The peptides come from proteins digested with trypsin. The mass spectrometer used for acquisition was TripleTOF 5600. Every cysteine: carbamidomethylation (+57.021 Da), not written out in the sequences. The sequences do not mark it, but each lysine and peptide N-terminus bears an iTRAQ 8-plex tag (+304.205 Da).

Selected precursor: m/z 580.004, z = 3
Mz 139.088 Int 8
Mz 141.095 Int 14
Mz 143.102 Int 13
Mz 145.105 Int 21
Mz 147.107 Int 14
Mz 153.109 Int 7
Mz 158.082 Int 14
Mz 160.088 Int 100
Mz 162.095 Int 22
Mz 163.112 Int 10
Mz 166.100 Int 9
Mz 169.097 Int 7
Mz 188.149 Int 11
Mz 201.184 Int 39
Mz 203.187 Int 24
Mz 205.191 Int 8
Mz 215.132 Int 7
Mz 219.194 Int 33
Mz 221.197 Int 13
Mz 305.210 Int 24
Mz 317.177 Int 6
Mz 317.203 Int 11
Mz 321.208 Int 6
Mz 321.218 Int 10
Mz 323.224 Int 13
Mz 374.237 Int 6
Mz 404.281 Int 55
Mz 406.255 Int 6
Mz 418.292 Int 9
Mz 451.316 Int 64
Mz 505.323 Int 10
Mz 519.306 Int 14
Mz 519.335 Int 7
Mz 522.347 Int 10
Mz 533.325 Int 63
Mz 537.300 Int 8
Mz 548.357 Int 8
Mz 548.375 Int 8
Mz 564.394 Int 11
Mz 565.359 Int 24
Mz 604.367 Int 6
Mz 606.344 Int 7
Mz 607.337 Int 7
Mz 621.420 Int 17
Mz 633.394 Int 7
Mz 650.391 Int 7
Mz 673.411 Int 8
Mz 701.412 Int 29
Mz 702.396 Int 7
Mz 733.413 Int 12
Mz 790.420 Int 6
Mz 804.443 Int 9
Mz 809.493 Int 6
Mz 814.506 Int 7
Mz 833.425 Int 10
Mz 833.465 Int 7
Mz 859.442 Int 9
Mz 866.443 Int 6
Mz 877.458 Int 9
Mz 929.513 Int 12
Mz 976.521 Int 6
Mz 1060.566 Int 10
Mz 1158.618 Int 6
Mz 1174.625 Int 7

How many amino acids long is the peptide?
Length: 11 residues.

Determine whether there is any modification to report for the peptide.
No reportable modification.

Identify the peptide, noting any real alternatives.
VEPAIDTSGIK
ID confidence: 0.90

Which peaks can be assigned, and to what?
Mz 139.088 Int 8 [none]
Mz 141.095 Int 14 [none]
Mz 143.102 Int 13 [none]
Mz 145.105 Int 21 [none]
Mz 147.107 Int 14 [none]
Mz 153.109 Int 7 [none]
Mz 158.082 Int 14 [none]
Mz 160.088 Int 100 [none]
Mz 162.095 Int 22 [none]
Mz 163.112 Int 10 [none]
Mz 166.100 Int 9 [none]
Mz 169.097 Int 7 [none]
Mz 188.149 Int 11 [none]
Mz 201.184 Int 39 [none]
Mz 203.187 Int 24 [none]
Mz 205.191 Int 8 [none]
Mz 215.132 Int 7 [none]
Mz 219.194 Int 33 [none]
Mz 221.197 Int 13 [none]
Mz 305.210 Int 24 [intact tag]
Mz 317.177 Int 6 [none]
Mz 317.203 Int 11 [none]
Mz 321.208 Int 6 [none]
Mz 321.218 Int 10 [none]
Mz 323.224 Int 13 [none]
Mz 374.237 Int 6 [none]
Mz 404.281 Int 55 [b1+]
Mz 406.255 Int 6 [none]
Mz 418.292 Int 9 [none]
Mz 451.316 Int 64 [y1+]
Mz 505.323 Int 10 [a2+]
Mz 519.306 Int 14 [y7++]
Mz 519.335 Int 7 [none]
Mz 522.347 Int 10 [none]
Mz 533.325 Int 63 [b2+]
Mz 537.300 Int 8 [none]
Mz 548.357 Int 8 [none]
Mz 548.375 Int 8 [none]
Mz 564.394 Int 11 [y2+]
Mz 565.359 Int 24 [none]
Mz 604.367 Int 6 [none]
Mz 606.344 Int 7 [none]
Mz 607.337 Int 7 [none]
Mz 621.420 Int 17 [y3+]
Mz 633.394 Int 7 [none]
Mz 650.391 Int 7 [none]
Mz 673.411 Int 8 [a4+]
Mz 701.412 Int 29 [b4+]
Mz 702.396 Int 7 [none]
Mz 733.413 Int 12 [none]
Mz 790.420 Int 6 [none]
Mz 804.443 Int 9 [none]
Mz 809.493 Int 6 [y5+]
Mz 814.506 Int 7 [b5+]
Mz 833.425 Int 10 [none]
Mz 833.465 Int 7 [none]
Mz 859.442 Int 9 [none]
Mz 866.443 Int 6 [none]
Mz 877.458 Int 9 [none]
Mz 929.513 Int 12 [b6+]
Mz 976.521 Int 6 [none]
Mz 1060.566 Int 10 [none]
Mz 1158.618 Int 6 [none]
Mz 1174.625 Int 7 [b9+]

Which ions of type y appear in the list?
y1, y2, y3, y5 and y7.